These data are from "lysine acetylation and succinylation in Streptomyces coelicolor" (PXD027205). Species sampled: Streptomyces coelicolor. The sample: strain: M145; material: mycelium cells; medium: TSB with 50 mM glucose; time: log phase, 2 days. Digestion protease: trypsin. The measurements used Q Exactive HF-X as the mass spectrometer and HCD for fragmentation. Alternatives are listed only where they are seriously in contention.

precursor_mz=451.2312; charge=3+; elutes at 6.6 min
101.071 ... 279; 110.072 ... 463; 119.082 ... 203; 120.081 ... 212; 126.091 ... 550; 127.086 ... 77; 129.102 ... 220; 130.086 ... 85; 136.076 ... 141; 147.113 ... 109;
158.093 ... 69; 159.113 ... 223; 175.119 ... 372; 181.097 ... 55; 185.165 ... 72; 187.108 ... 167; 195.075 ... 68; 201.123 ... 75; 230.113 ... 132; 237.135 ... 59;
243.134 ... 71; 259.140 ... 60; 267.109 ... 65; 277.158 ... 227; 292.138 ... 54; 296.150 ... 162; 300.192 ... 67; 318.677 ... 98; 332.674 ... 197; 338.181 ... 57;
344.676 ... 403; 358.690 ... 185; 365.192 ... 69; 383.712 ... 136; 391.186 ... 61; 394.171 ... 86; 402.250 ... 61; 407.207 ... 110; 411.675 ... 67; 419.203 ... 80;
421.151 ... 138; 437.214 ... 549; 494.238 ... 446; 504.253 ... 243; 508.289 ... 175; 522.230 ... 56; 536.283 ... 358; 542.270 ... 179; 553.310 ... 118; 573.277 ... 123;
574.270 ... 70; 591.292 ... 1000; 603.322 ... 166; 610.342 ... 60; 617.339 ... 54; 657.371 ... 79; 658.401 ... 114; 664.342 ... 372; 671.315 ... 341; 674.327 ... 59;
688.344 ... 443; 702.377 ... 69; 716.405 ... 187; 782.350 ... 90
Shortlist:
- K[Acetyl]EHVQPPSMTR [almost certain, 99%]
PTMs: acetylation on K1
Chemical formula: C57H94N18O18S
Mass error: +0.3 ppm
Backbone bonds with an ion: 7 of 10
Protein match: MarR-family protein (SCO4336, Q9KXM1)
Organism: Streptomyces coelicolor
Annotation: 175.119 y1+; 407.207 y3+; 494.238 y4+; 591.292 y5+; 296.150 y5++; 688.344 y6+; 344.676 y6++; 437.214 b3+; 536.283 b4+; 664.342 b5+; 332.674 b5++; 158.093 y1-NH3+; 259.140 y2-NH3+; 573.277 y5-H2O+; 574.270 y5-NH3+; 671.315 y6-NH3+; 419.203 b3-H2O+; 508.289 a4+; 237.135 int. HV; 267.109 int. EH; 365.192 int. HVQ; 101.071 Imm-Q; 110.072 Imm-H; 126.091 Imm-K(ac)-NH3